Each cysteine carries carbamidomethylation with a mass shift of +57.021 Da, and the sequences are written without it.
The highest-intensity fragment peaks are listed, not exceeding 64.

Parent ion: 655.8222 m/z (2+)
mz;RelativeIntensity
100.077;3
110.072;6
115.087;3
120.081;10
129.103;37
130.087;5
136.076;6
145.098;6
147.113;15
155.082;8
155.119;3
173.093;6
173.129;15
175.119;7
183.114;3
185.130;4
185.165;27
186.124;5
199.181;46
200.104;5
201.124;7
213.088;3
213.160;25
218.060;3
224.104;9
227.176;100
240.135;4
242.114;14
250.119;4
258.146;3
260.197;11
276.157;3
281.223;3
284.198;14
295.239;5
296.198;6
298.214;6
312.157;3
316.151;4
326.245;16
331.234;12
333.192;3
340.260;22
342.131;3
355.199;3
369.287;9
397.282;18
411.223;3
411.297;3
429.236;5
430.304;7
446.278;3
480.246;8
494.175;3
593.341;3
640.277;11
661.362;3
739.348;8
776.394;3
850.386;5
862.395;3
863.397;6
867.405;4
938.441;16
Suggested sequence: ATSIAQVCGFEK (0.99)
Formula: C56H91N15O19S; Error: -2.9 ppm; Matched intensity: 26%; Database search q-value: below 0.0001; Organism: Neurospora crassa; Precursor neutral mass: 1309.630 Da; Order not shown by the fragments: A1-T2, S3-I4, G9-F10
Ions assigned:
147.11	y1
276.16	y2
480.25	y4
640.28	y5
739.35	y6
867.41	y7
938.44	y8
173.09	b2
129.10	y1-H2O
130.09	y1-NH3
258.15	y2-H2O
850.39	y7-NH3
155.08	b2-H2O
242.11	b3-H2O
355.20	b4-H2O
145.10	a2
120.08	imm. F

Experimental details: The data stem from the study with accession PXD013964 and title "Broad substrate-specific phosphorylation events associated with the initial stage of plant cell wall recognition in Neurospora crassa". Species: Neurospora crassa. Conditions of this sample: strain: FGSC 2489; genotype: wild type; medium: Vogel's salts, pre-grown on 2% sucrose; treatment: D-xylose; dose: 2 mM; time: 2 minute. Digestion: trypsin. The instrument used was Q Exactive.